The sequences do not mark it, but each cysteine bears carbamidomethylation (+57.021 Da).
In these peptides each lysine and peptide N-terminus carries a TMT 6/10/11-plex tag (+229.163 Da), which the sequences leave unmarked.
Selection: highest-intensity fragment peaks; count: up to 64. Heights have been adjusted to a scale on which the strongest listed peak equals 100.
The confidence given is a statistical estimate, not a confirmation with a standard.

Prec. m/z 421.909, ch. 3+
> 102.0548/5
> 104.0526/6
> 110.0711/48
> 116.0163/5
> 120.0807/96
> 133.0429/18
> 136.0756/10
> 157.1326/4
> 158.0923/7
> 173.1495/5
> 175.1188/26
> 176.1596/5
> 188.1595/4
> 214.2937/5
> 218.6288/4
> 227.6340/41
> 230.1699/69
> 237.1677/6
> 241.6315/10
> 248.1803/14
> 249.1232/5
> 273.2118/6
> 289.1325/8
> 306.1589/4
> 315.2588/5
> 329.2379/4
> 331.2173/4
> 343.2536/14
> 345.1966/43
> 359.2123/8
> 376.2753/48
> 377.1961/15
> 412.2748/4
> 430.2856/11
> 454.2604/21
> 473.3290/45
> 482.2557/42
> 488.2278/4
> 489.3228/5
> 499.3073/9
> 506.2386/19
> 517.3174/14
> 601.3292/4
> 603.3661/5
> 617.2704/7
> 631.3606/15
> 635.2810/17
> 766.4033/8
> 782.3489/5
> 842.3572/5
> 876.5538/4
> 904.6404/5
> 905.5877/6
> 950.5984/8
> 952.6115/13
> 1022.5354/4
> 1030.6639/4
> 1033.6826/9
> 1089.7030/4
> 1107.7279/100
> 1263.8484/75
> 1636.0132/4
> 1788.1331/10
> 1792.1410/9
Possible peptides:
- ISSNCPK | 0.98
Modified residues: only the fixed ones
Molecular formula: C48[13C]8H96N12[15N]2O16S
Theoretical neutral mass: 1262.7059 Da
Matched intensity: 26%
Bond coverage: 6 of 6
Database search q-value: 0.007
Protein: Serine/threonine-protein kinase A-Raf (ARAF, P10398)
Location: 534-540
Species: Homo sapiens
Measured neutral mass: 1262.705 Da
Stretches of unproven order: none
Peak identities:
133.0429  C(cam) immonium
230.1699  cleaved tag
237.1677  y2^2+
315.2588  a1
343.2536  b1
376.2753  y1
412.2748  b2-H2O
430.2856  b2
473.3290  y2
489.3228  a3
499.3073  b3-H2O
517.3174  b3
603.3661  a4
631.3606  b4

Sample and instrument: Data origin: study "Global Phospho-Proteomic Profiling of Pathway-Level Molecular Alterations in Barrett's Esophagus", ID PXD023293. The sample material stems from Homo sapiens. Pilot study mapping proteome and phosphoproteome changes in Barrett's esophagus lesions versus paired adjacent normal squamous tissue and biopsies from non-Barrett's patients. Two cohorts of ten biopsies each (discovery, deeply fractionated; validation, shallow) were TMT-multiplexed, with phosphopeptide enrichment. Conditions of this sample: material: esophageal biopsy; multiplexed: Barrett's esophagus, paired adjacent normal and non-Barrett's control biopsies. Digestion enzyme: trypsin. The peptides were measured on Q Exactive HF-X. Processing: isotope clusters collapsed and converted to charge 1; other peaks left as measured.